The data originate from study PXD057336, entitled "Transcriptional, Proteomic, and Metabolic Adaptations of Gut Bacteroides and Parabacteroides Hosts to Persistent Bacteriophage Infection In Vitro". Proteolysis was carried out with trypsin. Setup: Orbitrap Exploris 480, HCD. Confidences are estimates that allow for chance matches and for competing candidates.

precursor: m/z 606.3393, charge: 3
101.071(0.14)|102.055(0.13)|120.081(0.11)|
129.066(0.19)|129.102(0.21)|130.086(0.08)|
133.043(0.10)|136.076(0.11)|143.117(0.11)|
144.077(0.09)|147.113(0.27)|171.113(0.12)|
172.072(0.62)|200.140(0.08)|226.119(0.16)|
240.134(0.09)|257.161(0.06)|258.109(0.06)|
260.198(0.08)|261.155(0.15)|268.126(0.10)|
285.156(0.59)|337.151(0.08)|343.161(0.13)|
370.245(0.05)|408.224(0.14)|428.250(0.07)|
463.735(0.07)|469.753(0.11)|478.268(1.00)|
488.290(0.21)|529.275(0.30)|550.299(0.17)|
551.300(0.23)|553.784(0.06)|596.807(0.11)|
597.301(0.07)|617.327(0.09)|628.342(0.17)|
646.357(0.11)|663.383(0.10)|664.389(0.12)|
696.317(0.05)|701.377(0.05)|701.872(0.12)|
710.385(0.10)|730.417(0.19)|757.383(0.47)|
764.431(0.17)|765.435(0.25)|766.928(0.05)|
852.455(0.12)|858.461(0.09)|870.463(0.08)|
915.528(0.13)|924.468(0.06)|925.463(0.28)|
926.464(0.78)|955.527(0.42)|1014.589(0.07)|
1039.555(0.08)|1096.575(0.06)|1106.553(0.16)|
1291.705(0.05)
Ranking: {"LGNIQNYVNNDKALIK": "fairly confident, 90%"}
Molecular formula: C80H133N23O25
Monoisotopic mass: 1815.9843 Da
Error: +6.5 ppm
Intensity explained: 25%
Bond coverage: 9 of 15
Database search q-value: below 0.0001
Neutral mass: 1815.996 Da
Order not shown by the fragments: N6-Y7, N9-L14
Fragment annotation: {"Q immonium": 101.071, "y1-H2O": 129.102, "y1-NH3": 130.086, "Y immonium": 136.076, "a2": 143.117, "y1": 147.113, "b2": 171.113, "a3": 257.161, "y2": 260.198, "b3-NH3": 268.126, "b3": 285.156, "internal-DKAL": 428.250, "y11++": 646.357, "y12-H2O++": 701.377, "y12-NH3++": 701.872, "y12++": 710.385, "y13++": 766.928, "y15++": 852.455, "y8": 915.528, "y9": 1014.589, "y11": 1291.705}
Probably mixed in: NGLC(+57.02)TIAAFNK/2 at m/z 604.81, with b2 172.072, y2 261.155, y3 408.224, y5 550.299, y6 663.383, y7 764.431, y8 924.468